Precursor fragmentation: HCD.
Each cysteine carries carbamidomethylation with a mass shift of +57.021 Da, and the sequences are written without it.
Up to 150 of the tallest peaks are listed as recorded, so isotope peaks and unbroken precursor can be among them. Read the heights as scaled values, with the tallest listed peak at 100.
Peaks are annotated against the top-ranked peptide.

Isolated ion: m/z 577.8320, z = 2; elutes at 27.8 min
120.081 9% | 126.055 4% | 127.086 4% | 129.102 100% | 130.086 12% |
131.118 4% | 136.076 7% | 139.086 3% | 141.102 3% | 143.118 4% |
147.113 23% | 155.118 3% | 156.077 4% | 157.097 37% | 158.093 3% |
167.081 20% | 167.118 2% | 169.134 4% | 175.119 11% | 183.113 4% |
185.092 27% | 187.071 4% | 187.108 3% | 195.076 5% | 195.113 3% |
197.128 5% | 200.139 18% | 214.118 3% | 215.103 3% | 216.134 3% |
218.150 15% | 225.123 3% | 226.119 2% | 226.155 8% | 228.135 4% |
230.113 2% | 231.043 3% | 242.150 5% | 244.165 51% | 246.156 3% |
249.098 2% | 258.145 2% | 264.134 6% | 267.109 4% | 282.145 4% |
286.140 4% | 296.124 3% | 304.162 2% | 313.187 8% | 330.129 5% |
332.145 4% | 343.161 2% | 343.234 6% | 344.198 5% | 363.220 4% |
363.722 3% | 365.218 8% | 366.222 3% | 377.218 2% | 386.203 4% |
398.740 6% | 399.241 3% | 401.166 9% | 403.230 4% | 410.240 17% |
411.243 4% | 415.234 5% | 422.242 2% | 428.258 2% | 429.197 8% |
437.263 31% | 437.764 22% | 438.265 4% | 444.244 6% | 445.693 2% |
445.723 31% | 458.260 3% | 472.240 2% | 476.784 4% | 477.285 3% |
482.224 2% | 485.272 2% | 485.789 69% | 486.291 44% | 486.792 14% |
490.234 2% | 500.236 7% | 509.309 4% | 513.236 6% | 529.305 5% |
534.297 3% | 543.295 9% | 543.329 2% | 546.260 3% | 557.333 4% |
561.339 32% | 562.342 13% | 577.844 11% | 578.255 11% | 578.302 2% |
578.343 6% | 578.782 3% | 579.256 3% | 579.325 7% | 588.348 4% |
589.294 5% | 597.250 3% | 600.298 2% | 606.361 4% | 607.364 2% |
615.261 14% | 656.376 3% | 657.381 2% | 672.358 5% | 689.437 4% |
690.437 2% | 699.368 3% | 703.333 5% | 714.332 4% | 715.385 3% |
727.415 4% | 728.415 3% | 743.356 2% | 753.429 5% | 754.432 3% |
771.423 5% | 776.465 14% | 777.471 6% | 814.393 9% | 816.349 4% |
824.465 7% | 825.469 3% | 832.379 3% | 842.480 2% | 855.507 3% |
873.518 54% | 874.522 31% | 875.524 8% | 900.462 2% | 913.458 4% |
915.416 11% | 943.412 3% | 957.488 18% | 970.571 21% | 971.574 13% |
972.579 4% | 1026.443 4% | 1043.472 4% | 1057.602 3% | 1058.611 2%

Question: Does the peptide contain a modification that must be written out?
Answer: None to report.

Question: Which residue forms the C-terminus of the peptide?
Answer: Lysine, i.e. K.

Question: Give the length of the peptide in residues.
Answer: 11 residues long.

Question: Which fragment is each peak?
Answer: Imm-F 120.081, y1-H2O 129.102, y1-NH3 130.086, y1 147.113, a2 157.097, b2-H2O 167.081, int PP-CO 167.118, int PV-CO 169.134, b2 185.092, int PP 195.113, int PV 197.128, y2-H2O 200.139, int SK 216.134, y2 218.150, int KP 226.155, b3-H2O 264.134, b3 282.145, int PSK 313.187, int PVF 344.198, y3 365.218, y3+i 366.222, int PPSK 410.240, int PPSK+i 411.243, int PVFA 415.234, y8-H2O(2+) 428.258, y8(2+) 437.263, y8(2+)+i 437.764, y8(2+)+2i 438.265, y9-H2O(2+) 476.784, y9-H2O(2+)+i 477.285, y9(2+) 485.789, y9(2+)+i 486.291, y9(2+)+2i 486.792, int PSKPV 509.309, y10(2+) 529.305, y5 561.339, y5+i 562.342, int PPSKPV 606.361, int PPSKPV+i 607.364, int PSKPVF 656.376, int PSKPVF+i 657.381, y6 689.437, y6+i 690.437, y7 776.465, y7+i 777.471, y8-H2O 855.507, y8 873.518, y8+i 874.522, y8+2i 875.524, y9 970.571, y9+i 971.574, y9+2i 972.579, y10 1057.602, y10+i 1058.611

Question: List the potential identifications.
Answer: PSPPSKPVFAK
P(correct): 0.99

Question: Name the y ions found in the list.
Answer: y1, y2, y3, y5, y6, y7, y8, y9 and y10.